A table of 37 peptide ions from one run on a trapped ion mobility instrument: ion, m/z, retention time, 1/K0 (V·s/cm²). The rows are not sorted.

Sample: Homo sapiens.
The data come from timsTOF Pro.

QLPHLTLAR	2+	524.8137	42.3	0.884
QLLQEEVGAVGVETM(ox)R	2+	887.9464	58.0	1.113
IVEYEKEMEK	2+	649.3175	28.4	0.965
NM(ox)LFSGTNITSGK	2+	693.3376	45.4	0.979
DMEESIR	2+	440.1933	27.7	0.804
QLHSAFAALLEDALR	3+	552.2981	87.6	0.873
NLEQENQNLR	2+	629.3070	25.1	0.919
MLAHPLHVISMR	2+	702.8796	41.3	1.022
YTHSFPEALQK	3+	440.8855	34.0	0.767
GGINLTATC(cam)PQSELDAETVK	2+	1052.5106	60.6	1.219
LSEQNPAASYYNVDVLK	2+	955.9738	63.9	1.152
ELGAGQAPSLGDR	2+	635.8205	38.2	0.928
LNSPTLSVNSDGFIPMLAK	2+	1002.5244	86.6	1.196
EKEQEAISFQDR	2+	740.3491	30.3	0.992
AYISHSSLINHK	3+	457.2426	23.4	0.777
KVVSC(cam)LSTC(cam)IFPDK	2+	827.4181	51.7	1.093
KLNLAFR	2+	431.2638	34.9	0.800
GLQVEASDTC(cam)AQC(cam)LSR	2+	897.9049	43.3	1.104
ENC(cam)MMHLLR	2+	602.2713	43.5	0.940
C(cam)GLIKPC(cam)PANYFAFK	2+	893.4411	63.7	1.149
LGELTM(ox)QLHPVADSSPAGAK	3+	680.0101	46.5	0.900
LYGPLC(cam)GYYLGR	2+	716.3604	67.7	1.017
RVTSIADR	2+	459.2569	10.4	0.831
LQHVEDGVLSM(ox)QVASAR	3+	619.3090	41.9	0.840
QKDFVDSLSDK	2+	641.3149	36.4	0.942
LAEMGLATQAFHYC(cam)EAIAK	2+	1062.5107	69.2	1.329
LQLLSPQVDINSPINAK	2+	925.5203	75.5	1.171
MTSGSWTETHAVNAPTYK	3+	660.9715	41.1	0.888
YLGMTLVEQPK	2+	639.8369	57.6	0.987
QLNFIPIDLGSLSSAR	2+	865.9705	93.6	1.099
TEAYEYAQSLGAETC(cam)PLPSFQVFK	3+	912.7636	89.2	0.988
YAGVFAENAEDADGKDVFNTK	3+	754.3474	55.4	1.015
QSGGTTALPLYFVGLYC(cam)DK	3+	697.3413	93.5	0.958
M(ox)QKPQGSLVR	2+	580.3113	14.7	0.907
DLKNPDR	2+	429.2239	3.9	0.795
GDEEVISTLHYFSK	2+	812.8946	62.6	1.097
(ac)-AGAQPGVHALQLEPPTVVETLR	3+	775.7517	81.5	1.055